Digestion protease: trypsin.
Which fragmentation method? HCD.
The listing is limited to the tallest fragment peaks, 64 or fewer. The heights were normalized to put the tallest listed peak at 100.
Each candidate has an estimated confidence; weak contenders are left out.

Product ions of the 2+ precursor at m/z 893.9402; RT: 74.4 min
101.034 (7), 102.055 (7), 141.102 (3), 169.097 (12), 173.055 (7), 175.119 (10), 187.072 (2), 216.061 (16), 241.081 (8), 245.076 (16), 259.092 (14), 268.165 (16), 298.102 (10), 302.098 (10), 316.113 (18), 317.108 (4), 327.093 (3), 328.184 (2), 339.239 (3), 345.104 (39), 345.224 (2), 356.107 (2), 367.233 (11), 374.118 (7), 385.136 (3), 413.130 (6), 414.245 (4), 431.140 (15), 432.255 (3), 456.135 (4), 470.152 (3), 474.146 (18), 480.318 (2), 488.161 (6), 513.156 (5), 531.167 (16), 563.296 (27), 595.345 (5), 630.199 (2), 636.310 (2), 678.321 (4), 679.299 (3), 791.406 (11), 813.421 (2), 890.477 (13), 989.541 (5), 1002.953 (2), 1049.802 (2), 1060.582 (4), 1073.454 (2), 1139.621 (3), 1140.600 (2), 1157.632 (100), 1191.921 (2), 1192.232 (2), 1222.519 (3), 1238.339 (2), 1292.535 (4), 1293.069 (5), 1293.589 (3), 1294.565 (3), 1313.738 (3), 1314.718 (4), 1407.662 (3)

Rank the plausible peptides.
  (+43.01)-GDEEGVPAVVIDMSGLR	99%

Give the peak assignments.
101.03,b1+
102.06,imm(E)
141.10,internal PA-CO
169.10,internal PA
175.12,y1+
187.07,internal EG
216.06,b2+
241.08,internal EE-H2O
245.08,internal DE
259.09,internal EE
268.17,internal VPA
298.10,internal EEG-H2O
316.11,internal EEG
317.11,a3+
327.09,b3-H2O+
328.18,internal VID
345.10,b3+
345.22,y3+
356.11,internal DEE-H2O
367.23,internal VPAV
374.12,internal DEE
414.25,y4-H2O+
431.14,internal DEEG
432.26,y4+
456.14,b4-H2O+
474.15,b4+
480.32,internal PAVVI
513.16,b5-H2O+
531.17,b5+
563.30,y5+
595.35,internal PAVVID
678.32,y6+
791.41,y7+
890.48,y8+
989.54,y9+
1060.58,y10+
1139.62,y11-H2O+
1140.60,y11-NH3+
1157.63,y11+

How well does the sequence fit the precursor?
The calculated value is m/z 893.9356, and the resulting error is +5.1 ppm.

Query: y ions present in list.
y1, y3, y4, y5, y6, y7, y8, y9, y10 and y11.

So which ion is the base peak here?
m/z 1157.632 is due to y11+, that is, the last 11 residues (PAVVIDMSGLR), charge 1+.